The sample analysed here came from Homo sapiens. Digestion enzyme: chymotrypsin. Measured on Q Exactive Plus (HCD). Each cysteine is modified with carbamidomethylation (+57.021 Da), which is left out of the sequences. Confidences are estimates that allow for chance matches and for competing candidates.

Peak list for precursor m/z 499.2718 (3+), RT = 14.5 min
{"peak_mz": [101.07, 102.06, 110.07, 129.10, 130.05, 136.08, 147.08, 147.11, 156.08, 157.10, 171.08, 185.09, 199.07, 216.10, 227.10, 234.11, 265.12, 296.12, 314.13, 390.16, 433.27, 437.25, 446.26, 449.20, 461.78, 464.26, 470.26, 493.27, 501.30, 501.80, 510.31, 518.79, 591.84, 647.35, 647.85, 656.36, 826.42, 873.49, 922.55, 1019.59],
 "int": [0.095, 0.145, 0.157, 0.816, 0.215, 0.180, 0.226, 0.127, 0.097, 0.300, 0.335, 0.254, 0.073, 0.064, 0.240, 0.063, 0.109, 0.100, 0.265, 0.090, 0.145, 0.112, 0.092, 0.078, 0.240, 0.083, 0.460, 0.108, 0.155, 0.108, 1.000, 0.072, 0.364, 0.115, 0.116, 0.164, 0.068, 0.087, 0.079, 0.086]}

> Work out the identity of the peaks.
147.11 is y1, 433.27 is y7(2+), 922.55 is y8, 461.78 is y8(2+), 510.31 is y9(2+), 591.84 is y10(2+), 656.36 is y11(2+), 470.26 is y12(3+), 185.09 is b2, 314.13 is b3, 129.10 is y1-H2O, 501.30 is y9-H2O(2+), 501.80 is y9-NH3(2+), 647.35 is y11-H2O(2+), 647.85 is y11-NH3(2+), 296.12 is b3-H2O, 157.10 is a2, 493.27 is precursor-H2O(3+), 227.10 is internal-PE, 390.16 is internal-PEY, 102.06 is Imm-E, 110.07 is Imm-H, 136.08 is Imm-Y

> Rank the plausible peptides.
1) SPEYPGPSHRIKK, probability 99%